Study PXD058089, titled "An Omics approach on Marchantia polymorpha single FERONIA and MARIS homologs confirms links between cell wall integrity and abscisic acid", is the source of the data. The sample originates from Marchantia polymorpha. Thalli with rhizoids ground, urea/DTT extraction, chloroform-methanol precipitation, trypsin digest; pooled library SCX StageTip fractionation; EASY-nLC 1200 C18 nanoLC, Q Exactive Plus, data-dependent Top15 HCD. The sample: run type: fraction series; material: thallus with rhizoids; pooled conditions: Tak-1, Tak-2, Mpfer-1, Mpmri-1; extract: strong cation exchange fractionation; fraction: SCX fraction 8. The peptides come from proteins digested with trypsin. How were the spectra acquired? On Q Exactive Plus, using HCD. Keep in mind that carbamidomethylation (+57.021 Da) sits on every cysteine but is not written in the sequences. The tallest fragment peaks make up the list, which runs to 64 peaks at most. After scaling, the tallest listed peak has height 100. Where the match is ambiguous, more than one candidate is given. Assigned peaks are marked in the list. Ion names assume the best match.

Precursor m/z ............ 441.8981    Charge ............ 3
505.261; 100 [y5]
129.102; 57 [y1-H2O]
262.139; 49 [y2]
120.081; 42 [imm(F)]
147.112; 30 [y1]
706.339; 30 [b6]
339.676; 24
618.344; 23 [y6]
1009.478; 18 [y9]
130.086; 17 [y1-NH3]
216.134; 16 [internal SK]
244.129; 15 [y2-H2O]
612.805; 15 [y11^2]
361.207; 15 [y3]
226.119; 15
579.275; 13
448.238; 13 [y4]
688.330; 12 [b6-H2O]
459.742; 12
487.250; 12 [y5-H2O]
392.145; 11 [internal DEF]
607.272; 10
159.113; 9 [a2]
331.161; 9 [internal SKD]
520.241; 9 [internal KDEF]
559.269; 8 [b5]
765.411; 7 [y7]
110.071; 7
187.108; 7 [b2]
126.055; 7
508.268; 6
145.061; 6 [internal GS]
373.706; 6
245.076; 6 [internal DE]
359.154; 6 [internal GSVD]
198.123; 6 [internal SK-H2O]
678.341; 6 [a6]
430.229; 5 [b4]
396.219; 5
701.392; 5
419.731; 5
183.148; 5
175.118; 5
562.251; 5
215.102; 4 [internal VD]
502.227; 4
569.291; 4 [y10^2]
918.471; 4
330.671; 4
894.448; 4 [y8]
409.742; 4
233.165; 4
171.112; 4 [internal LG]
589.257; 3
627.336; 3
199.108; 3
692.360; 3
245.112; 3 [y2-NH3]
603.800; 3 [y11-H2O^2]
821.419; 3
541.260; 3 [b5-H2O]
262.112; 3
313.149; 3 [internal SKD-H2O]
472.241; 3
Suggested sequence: VSKDEFLGSVDK - firm
Formula: C58H94N14O21
Monoisotopic mass: 1322.6718 Da
Precursor error: +0.5 ppm
Backbone bonds with an ion: 11 of 11
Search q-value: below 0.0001
Taxon: Marchantia polymorpha
Observed mass: 1322.672 Da
Residues the ladder does not order: none